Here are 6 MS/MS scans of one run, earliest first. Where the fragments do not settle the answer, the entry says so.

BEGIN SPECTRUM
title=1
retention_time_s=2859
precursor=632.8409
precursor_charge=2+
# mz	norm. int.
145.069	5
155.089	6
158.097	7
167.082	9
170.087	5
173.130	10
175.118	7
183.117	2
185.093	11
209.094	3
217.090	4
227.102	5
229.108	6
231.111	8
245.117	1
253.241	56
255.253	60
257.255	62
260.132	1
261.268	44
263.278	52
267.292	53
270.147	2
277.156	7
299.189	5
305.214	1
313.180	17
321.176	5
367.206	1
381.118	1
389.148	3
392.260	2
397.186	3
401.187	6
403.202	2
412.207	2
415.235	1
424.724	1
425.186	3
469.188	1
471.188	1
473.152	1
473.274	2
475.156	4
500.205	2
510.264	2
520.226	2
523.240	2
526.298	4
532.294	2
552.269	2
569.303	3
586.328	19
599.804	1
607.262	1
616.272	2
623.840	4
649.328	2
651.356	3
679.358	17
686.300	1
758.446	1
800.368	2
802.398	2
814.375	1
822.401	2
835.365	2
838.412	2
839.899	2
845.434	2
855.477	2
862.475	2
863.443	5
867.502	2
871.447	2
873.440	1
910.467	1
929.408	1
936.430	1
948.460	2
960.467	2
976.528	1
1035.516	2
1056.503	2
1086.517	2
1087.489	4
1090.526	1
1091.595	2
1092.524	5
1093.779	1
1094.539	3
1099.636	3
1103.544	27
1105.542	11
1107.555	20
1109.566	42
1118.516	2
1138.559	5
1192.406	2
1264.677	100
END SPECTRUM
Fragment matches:
  175.118 y1
  586.328 y5
  802.398 y7
  873.440 y8
  679.358 b4
  863.443 b6
  976.528 b7
  569.303 y5-NH3
  845.434 b6-H2O
  623.840 precursor-H2O^2
  1264.677 precursor
  305.214 cleaved tag
Candidate: (tmtpro)-SASEPSLNR
Match probability: 90%
Not ruled out: none in contention
Elemental formula: C46[13C]7H90N14[15N]2O19
Error: -5.6 ppm

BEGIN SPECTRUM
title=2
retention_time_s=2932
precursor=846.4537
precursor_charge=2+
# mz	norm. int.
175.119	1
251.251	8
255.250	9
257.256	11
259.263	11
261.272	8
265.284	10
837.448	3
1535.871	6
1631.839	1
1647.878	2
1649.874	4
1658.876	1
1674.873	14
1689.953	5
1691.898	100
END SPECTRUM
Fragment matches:
  175.119 y1
  837.448 precursor-H2O^2
  1691.898 precursor
Candidate: (tmtpro)-AQQELEEQTRR
Match probability: 60%
Not ruled out: none in contention

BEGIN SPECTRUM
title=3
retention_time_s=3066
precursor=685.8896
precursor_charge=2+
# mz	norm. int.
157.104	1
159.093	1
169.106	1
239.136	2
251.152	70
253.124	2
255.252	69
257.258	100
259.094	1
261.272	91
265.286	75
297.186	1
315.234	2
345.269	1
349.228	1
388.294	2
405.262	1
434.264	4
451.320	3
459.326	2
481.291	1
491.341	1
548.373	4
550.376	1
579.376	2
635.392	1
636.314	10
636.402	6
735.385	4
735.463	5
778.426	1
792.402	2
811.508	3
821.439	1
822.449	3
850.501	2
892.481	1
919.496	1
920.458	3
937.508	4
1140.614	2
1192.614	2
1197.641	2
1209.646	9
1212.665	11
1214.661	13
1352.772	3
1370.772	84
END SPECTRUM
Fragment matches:
  451.320 y1
  579.376 y2
  636.402 y3
  735.463 y4
  850.501 y5
  434.264 b1
  636.314 b3
  735.385 b4
  792.402 b5
  920.458 b6
  1370.772 precursor
Candidate: (tmtpro)-ESDVGQK(tmtpro)
Match probability: 90%
Not ruled out: none in contention
Elemental formula: C46[13C]14H101N11[15N]4O20
Error: -3.8 ppm

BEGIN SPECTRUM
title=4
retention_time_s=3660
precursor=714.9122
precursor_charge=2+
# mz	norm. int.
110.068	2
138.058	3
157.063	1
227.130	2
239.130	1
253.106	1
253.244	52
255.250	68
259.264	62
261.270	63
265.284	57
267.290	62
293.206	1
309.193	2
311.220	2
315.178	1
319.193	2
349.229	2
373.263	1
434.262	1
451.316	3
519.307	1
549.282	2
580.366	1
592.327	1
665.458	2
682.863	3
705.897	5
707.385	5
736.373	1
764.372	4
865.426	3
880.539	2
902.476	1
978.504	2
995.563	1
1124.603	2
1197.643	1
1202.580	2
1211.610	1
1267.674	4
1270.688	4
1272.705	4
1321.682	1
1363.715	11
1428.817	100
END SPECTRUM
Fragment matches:
  451.316 y1
  665.458 y3
  880.539 y5
  995.563 y6
  434.262 b1
  549.282 b2
  764.372 b4
  865.426 b5
  978.504 b6
  736.373 a4
  705.897 precursor-H2O^2
  1428.817 precursor
Candidate: (tmtpro)-EDSQTLK(tmtpro)
Match probability: 90%
Not ruled out: none in contention
Elemental formula: C49[13C]14H107N11[15N]4O21
Error: -1.3 ppm

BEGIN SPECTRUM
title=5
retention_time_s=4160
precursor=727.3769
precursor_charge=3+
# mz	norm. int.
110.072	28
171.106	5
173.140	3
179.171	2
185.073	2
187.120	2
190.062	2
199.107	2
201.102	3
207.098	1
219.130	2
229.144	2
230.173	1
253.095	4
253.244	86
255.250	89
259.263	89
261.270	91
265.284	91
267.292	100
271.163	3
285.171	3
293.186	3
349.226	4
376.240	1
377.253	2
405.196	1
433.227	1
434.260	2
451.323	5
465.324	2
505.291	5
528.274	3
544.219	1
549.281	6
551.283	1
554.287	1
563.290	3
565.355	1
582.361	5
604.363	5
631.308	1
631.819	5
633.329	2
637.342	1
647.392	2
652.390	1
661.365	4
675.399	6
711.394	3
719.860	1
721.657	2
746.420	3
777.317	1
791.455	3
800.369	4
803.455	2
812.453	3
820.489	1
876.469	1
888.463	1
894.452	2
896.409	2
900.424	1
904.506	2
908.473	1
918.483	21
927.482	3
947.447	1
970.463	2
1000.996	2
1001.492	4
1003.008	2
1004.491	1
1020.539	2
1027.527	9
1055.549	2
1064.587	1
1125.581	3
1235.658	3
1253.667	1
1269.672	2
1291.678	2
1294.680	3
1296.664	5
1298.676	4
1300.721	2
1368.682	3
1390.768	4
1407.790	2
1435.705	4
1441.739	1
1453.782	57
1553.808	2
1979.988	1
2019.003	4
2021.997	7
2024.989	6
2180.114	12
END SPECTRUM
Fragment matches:
  451.323 y1
  582.361 y2
  711.394 y3
  812.453 y4
  927.482 y5
  1125.581 y7
  563.290 y7^2
  631.819 y8^2
  505.291 b2
  604.363 b3
  675.399 b4
  803.455 b6
  918.483 b7
  1055.549 b8
  528.274 b8^2
  1253.667 b10
  1368.682 b11
  554.287 y7-H2O^2
  1235.658 b10-H2O
  2180.114 precursor
  110.072 imm(H)
Candidate: (tmtpro)-AEVAAGDHPTDTEMK(tmtpro)
Match probability: 90%
Not ruled out: none in contention
Elemental formula: C80[13C]14H152N20[15N]4O32S
Error: +0.6 ppm

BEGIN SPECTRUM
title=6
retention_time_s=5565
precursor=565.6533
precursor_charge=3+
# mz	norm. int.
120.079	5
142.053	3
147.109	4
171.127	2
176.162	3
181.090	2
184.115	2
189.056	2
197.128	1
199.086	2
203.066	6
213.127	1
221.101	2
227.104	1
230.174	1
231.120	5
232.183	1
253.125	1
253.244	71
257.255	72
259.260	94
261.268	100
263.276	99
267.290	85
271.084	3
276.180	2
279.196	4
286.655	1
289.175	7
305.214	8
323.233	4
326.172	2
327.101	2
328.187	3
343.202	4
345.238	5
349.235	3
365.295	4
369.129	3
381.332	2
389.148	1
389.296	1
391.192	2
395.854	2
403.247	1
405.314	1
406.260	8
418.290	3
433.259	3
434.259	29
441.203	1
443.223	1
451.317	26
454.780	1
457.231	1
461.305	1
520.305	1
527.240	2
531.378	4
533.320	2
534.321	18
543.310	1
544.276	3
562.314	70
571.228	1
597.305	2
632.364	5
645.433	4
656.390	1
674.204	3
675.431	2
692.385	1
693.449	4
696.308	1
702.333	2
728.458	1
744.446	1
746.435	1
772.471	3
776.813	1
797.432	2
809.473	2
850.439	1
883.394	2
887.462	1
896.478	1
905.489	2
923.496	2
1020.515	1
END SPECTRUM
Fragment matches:
  451.317 y1
  693.449 y3
  923.496 y5
  434.259 b1
  562.314 b2
  887.462 b5
  675.431 y3-H2O
  905.489 y5-H2O
  406.260 a1
  534.321 a2
  305.214 cleaved tag
Candidate: (tmtpro)-EQPLDDELK(tmtpro)
Match probability: 99%
Not ruled out: none in contention
Elemental formula: C62[13C]14H125N13[15N]4O25
Error: -0.2 ppm

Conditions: The sample material stems from Cricetulus griseus. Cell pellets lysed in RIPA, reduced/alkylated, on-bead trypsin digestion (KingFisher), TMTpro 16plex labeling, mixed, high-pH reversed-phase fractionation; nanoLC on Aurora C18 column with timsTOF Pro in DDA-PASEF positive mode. Sample details: run type: fraction series; strain: CHO-K1 GS; material: cells; extract: tryptic peptides, high pH reversed-phase fraction; fraction: fraction 1. The proteins were cleaved with trypsin. Mass spectrometer: timsTOF Pro.